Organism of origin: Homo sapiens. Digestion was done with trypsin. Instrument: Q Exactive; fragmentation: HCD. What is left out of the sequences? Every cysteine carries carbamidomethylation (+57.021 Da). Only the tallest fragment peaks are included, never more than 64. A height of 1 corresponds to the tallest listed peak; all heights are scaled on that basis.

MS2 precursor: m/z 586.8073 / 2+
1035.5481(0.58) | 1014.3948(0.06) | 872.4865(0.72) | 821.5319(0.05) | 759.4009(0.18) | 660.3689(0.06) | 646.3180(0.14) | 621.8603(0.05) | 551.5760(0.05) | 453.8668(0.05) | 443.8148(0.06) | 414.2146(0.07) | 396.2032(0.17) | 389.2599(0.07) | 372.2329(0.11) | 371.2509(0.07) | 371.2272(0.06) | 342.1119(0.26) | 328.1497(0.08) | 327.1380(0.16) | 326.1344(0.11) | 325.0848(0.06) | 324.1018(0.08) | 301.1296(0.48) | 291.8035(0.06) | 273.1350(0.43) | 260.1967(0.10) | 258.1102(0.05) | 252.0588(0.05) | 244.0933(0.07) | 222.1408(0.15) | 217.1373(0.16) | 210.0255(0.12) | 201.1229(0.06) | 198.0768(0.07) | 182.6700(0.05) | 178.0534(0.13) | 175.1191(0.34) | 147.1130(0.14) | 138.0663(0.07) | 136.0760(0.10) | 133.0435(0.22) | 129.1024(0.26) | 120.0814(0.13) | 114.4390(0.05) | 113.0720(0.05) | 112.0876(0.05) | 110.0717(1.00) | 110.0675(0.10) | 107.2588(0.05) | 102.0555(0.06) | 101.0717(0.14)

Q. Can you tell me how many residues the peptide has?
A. Residues: 9.

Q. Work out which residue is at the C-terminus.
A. Residue: arginine (R).

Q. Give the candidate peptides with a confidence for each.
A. HYLINEIDR (99%)

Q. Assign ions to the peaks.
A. 175.1191 y1, 646.3180 y5, 759.4009 y6, 872.4865 y7, 1035.5481 y8, 301.1296 b2, 414.2146 b3, 396.2032 b3-H2O, 273.1350 a2, 244.0933 internal NE, 102.0555 immonium E, 110.0717 immonium H, 112.0876 immonium R-NH3, 136.0760 immonium Y

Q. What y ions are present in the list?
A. y1, y5, y6, y7 and y8.

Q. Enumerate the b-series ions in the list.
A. b2 and b3.

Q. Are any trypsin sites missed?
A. Zero missed sites.